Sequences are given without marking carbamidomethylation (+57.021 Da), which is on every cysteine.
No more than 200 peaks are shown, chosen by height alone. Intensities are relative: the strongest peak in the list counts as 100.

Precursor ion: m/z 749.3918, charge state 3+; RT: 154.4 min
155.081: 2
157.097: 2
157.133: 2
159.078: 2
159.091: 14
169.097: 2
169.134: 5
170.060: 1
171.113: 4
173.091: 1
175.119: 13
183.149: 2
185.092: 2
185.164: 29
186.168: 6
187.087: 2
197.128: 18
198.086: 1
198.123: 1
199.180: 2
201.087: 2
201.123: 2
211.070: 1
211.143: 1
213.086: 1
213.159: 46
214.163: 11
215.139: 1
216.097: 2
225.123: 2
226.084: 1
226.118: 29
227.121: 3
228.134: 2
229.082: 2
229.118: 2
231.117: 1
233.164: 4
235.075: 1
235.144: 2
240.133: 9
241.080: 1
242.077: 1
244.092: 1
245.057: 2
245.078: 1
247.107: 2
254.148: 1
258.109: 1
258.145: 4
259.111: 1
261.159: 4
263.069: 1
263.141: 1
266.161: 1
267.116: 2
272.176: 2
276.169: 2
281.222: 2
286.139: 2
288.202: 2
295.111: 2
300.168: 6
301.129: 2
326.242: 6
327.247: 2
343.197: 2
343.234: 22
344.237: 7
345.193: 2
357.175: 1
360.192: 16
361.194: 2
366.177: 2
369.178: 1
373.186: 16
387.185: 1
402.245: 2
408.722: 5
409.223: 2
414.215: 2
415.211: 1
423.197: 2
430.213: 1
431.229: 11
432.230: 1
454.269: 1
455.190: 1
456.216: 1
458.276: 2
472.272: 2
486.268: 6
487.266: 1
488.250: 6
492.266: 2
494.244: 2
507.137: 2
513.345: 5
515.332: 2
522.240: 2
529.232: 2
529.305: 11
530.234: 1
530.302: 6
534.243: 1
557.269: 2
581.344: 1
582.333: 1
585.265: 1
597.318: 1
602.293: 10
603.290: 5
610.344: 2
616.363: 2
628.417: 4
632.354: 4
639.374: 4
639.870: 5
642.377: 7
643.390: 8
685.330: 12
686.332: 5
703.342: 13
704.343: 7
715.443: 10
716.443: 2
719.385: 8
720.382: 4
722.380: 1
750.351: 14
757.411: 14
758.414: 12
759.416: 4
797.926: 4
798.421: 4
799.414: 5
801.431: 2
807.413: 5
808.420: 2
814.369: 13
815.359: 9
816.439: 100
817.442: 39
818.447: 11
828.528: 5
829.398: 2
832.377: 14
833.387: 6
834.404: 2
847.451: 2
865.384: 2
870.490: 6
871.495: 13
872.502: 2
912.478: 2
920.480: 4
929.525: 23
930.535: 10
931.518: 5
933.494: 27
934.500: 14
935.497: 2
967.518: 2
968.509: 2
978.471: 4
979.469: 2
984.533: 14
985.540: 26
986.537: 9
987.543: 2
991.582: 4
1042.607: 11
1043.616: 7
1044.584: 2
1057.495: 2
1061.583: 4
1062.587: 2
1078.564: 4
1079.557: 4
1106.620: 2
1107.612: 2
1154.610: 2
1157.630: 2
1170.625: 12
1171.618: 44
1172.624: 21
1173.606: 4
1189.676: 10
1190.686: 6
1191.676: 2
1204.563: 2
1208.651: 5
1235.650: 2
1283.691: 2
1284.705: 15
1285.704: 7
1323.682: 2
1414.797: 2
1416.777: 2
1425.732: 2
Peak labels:
mz,ion
175.119,y1 +R
288.202,y2 +I
632.354,y5 +CIA
719.385,y6 +S
816.439,y7 +P
408.722,y7^2
929.525,y8 +I
1042.607,y9 +I
1189.676,y10 +F
1414.797,y12 +PQ
197.128,b2 +[+26.0157]-LG
360.192,b3 +Y
431.229,b4 +A
488.250,b5 +G
602.293,b6 +N
703.342,b7 +T
832.377,b8 +E
1057.495,b10 +PQ
1204.563,b11 +F
799.414,y7-17
585.265,b6-17
685.330,b7-18
814.369,b8-18
815.359,b8-17
169.134,a2
373.186,internal PQF
486.268,internal PQFI
361.194,b3 isotope
409.223,y7^2 isotope
432.230,b4 isotope
686.332,b7-18 isotope
704.343,b7 isotope
817.442,y7 isotope
818.447,y7 2nd isotope
833.387,b8 isotope
930.535,y8 isotope
1043.616,y9 isotope
1190.686,y10 isotope
Hits: {"[+26.0157]-LGYAGNTEPQFIIPSCIAIR": "85%"}
Mods: an acetaldehyde adduct on the N-terminus
Monoisotopic mass: 2245.1565 Da
Bonds covered: 15 of 19
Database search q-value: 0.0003
Source protein: Actin-related protein 3B (Actr3b, Q641P0)
Location: 19-38
Organism: Mus musculus
Order not fixed by the main ion series: L1-G2, P9-Q10, C16-A18

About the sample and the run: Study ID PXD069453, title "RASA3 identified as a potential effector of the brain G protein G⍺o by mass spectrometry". The biological material was derived from Mus musculus. Conditions of this sample: material: whole brain lysate immunoprecipitate; treatment: control IgG IP; extract: gel plug in-gel tryptic digest. Proteins were subjected to digestion with trypsin. Tandem mass spectra were obtained on Q Exactive Plus.